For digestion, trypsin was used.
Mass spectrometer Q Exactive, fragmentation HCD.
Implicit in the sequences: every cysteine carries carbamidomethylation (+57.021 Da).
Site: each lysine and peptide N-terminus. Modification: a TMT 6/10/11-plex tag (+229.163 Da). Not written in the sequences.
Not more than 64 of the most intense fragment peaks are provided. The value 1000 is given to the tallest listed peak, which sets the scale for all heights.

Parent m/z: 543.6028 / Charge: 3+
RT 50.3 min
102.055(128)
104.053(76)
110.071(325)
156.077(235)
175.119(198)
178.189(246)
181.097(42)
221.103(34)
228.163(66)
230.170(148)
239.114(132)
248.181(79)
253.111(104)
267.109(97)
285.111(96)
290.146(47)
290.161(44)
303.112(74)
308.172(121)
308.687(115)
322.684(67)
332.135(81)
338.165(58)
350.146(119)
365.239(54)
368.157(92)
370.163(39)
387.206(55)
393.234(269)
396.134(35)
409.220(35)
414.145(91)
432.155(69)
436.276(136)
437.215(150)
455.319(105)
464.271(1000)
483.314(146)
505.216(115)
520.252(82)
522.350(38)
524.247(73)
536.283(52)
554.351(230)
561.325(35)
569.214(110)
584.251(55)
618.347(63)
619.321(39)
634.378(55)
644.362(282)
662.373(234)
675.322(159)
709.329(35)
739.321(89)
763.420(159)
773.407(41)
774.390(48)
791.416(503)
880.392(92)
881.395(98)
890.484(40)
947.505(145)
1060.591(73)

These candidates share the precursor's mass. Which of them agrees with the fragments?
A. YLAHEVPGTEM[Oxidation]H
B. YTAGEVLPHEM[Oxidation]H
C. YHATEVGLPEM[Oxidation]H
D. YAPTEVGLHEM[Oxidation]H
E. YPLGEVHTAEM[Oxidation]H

The peptide is YAPTEVGLHEM[Oxidation]H (D). Matching the b and y ions to the spectrum gives 5 for A, 7 for B, 4 for C, 15 for D and 4 for E.

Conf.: secure
Peak assignments: 464.271 = b2, 791.416 = b5, 110.071 = imm(H), 644.362 = b4-H2O, 393.234 = b1, 156.077 = y1, 662.373 = b4, 675.322 = y6-CH4SO, 763.420 = a5, 437.215 = internal GLHE, 230.170 = whole tag, 947.505 = b7, 436.276 = a2, 239.114 = y2-CH4SO, 102.055 = imm(E), 308.172 = internal GLH, 505.216 = y4-CH4SO, 569.214 = y4, 253.111 = y4-CH4SO²⁺, 267.109 = internal HE, 285.111 = y4²⁺, 368.157 = y3-CH4SO, 414.145 = y3-H2O, 739.321 = y6, 104.053 = imm(M), 303.112 = y2, 1060.591 = b8, 432.155 = y3, 338.165 = y6-CH4SO²⁺, 634.378 = a4, 365.239 = a1, 774.390 = y7-CH4SO, 773.407 = b5-H2O, 890.484 = b6, 370.163 = y6²⁺, 561.325 = b3